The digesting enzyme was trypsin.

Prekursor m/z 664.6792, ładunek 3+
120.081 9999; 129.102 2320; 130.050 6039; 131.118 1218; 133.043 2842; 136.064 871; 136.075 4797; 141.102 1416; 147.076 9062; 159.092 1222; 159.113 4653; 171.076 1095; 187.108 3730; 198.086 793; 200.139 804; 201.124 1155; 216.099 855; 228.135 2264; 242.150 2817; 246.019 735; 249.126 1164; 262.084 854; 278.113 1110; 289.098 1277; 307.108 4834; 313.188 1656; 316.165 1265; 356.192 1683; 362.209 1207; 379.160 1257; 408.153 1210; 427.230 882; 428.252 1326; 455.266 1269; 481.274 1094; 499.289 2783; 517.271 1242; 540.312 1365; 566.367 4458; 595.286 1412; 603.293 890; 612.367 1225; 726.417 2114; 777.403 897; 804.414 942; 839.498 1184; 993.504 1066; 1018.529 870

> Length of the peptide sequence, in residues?
Its length is 17 residues.

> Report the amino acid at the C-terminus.
Q, glutamine.

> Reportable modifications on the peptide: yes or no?
Yes, the peptide has carbamidomethylation on C16.

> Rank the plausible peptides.
SVLQAINLQVQIYNTC[+57.0215]Q
Posterior probability: 0.99

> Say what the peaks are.
130.05 y1-NH3 | 133.04 imm C(cam) | 136.08 imm Y | 147.08 y1 | 159.11 a2 | 187.11 b2 | 198.09 int(NT-H2O) | 200.14 int(IN-CO) | 216.10 int(NT) | 228.14 int(IN) | 242.15 int(LQ) | 262.08 int(TC[+57.0215]) | 278.11 int(YN) | 289.10 y2-H2O | 307.11 y2 | 313.19 int(LQA) | 356.19 int(NLQ) | 379.16 int(YNT) | 408.15 y3 | 427.23 int(QAIN) | 428.25 b4 | 455.27 int(NLQV) | 481.27 b5-H2O | 499.29 b5 | 612.37 b6 | 726.42 b7 | 839.50 b8